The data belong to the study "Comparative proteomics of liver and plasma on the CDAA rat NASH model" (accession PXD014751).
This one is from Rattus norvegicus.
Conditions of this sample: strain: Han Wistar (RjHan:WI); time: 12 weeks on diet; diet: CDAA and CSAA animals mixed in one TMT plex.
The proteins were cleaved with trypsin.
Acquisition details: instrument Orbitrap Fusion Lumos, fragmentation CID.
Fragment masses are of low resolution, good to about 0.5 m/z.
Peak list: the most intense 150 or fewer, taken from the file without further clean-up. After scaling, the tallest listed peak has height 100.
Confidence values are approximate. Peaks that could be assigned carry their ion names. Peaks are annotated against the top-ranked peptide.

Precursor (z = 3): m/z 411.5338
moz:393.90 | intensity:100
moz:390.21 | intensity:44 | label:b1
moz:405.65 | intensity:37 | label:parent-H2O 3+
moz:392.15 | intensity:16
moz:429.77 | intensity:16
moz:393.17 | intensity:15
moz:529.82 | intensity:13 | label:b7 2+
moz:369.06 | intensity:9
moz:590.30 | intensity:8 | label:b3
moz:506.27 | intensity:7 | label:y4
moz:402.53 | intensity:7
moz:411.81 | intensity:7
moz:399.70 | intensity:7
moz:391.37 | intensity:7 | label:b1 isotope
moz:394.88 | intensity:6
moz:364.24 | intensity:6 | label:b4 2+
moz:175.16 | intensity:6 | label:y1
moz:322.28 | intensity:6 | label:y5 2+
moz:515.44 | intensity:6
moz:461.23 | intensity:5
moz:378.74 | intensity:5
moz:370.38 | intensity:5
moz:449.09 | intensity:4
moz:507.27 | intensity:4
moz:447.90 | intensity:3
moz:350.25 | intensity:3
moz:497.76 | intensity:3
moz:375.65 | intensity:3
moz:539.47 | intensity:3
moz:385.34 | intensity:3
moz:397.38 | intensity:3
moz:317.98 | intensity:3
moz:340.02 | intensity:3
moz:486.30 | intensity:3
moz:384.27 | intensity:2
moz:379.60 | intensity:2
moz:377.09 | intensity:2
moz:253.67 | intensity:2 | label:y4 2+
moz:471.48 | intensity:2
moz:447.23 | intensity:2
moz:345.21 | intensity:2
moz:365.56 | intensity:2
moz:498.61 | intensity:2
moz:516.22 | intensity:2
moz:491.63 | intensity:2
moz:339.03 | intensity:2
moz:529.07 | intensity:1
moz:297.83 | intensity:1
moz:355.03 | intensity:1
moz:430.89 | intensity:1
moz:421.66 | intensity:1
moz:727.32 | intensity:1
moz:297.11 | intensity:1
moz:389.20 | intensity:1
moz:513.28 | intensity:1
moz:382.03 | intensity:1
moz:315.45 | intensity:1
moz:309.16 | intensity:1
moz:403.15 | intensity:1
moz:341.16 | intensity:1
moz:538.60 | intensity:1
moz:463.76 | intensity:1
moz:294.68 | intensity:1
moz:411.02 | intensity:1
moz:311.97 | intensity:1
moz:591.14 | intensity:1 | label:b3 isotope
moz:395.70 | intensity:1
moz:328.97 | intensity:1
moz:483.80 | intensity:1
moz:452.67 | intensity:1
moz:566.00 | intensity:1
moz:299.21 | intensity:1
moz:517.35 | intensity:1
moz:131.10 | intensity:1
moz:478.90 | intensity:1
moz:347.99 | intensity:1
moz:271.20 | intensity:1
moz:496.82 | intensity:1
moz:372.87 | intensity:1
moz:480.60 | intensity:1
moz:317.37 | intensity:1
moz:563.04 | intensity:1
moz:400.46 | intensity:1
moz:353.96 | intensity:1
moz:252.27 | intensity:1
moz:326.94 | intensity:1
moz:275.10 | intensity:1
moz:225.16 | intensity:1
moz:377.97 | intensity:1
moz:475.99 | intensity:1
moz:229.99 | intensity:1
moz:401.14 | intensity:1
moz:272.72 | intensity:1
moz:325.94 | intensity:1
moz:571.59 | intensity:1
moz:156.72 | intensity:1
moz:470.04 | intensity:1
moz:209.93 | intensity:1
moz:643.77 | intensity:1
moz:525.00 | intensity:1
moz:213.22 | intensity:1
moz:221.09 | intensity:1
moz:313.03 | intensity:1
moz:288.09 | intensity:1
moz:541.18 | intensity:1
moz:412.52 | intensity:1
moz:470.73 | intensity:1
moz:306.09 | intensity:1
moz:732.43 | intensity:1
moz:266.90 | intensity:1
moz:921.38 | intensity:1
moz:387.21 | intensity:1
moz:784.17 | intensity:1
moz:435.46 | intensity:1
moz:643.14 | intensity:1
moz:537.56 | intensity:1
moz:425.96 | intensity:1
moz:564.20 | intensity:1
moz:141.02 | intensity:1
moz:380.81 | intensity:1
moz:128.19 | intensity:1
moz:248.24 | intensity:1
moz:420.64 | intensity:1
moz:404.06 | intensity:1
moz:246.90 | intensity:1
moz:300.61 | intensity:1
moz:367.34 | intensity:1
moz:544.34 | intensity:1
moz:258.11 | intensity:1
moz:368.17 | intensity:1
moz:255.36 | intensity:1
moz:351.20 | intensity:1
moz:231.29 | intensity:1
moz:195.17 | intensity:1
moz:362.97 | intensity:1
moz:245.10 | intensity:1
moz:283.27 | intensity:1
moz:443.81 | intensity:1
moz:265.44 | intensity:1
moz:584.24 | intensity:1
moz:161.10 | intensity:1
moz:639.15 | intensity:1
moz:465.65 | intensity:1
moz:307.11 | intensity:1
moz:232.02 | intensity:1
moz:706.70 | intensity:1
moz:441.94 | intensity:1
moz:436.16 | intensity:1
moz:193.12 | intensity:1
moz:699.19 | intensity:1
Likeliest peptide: (+229.16)-C(+57.02)AEHGHHR - 99%
Calculated mass: 1231.5832 Da | Precursor mass error: -2.9 ppm | Intensity explained: 29% | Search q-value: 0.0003 | Measured neutral mass: 1231.580 Da